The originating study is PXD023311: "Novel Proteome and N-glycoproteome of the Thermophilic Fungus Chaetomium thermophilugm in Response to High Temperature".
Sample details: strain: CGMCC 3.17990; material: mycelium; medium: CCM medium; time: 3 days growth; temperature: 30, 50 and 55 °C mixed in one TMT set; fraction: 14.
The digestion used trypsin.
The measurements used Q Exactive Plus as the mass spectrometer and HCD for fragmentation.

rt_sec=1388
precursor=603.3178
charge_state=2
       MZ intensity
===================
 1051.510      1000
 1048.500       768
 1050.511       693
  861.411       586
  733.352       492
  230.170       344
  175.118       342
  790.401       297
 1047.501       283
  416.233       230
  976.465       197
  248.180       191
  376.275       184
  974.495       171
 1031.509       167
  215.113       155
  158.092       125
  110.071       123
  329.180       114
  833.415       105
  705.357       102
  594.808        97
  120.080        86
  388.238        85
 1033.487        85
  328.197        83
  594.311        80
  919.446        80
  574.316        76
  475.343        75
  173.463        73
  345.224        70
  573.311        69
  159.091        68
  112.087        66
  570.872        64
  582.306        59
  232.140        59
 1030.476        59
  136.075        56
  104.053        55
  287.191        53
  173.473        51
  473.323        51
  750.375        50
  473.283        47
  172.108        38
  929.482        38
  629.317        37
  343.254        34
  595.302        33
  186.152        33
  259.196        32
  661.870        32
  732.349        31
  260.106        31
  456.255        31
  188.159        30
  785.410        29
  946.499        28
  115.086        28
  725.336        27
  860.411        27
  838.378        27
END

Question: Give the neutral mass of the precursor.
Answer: The neutral mass is 1204.621 Da, from (m/z − 1.00728) × 2.

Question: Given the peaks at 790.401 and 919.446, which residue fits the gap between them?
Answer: A gap of 129.045 fits glutamate (E), residue mass 129.043.

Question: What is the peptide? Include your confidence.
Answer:
  (+229.16)-GEWMQLGR	very strong

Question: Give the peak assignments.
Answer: 104.053 is M immonium, 112.087 is R-17 immonium, 158.092 is y1-17, 159.091 is W immonium, 175.118 is y1, 215.113 is y2-17, 230.170 is cleaved tag, 232.140 is y2, 259.196 is a1, 287.191 is b1, 328.197 is y3-17, 345.224 is y3, 388.238 is a2, 416.233 is b2, 456.255 is y4-17, 473.283 is y4, 574.316 is a3, 594.311 is precursor-18(2+), 594.808 is precursor-17(2+), 705.357 is a4, 733.352 is b4, 790.401 is y6, 833.415 is a5, 861.411 is b5, 919.446 is y7, 946.499 is a6, 974.495 is b6, 1031.509 is b7

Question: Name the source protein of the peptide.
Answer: PITH domain-containing protein (CTHT_0002510, G0RZC8, Chaetomium thermophilum), residues 1172 to 1179.

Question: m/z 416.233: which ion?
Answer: Peak at m/z 416.233, assigned b2: the first 2 residues (GE), charge 1+.

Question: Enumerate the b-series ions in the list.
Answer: b1, b2, b4, b5, b6 and b7.